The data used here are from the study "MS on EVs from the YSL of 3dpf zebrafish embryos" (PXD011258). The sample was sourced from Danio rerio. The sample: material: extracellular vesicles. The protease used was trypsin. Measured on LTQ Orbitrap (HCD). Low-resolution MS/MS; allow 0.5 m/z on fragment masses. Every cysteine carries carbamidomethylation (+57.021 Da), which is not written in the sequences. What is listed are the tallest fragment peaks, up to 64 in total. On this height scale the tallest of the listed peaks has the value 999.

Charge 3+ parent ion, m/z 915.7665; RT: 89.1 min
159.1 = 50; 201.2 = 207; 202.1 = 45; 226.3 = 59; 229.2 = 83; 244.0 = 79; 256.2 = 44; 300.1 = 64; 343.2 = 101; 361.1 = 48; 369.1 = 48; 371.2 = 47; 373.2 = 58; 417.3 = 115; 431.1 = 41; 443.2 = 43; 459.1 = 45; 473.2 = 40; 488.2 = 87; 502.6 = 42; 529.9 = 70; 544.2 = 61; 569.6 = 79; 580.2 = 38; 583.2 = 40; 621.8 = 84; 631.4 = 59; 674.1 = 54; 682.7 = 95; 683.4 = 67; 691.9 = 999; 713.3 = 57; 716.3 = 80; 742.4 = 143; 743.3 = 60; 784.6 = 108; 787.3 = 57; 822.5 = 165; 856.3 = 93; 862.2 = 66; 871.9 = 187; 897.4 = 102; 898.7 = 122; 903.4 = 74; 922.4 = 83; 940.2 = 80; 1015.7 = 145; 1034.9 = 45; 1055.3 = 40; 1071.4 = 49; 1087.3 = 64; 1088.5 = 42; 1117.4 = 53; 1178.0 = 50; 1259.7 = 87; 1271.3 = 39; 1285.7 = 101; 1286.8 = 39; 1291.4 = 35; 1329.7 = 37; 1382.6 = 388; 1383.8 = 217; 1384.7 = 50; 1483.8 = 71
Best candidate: DINEDEWTVCTPPTGVQATHFTVK [90%]
Calculated monoisotopic mass: 2744.2752 Da | Precursor mass error: +0.9 ppm | Explained intensity: 52% | Bonds covered: 10 of 23 | Source protein: Titin isoform X1 (ttn.2, A0AC58GHF7) | Position in protein: 23741-23764 | Protein's organism: Danio rerio | Residues whose order the peaks leave open: D1-I2, E4-E6, P13-T19, H20-K24
Annotation: {"159.1": "immonium W", "201.2": "a(2)", "229.2": "b(2)", "343.2": "b(3)", "631.4": "y(5)", "691.9": "y(13)²⁺", "716.3": "b(6)", "742.4": "y(14)²⁺", "822.5": "y(15)²⁺", "871.9": "y(16)²⁺", "922.4": "y(17)²⁺", "1015.7": "y(18)²⁺", "1285.7": "y(12)", "1286.8": "y(12) 13C", "1382.6": "y(13)", "1383.8": "y(13) 13C", "1483.8": "y(14)"}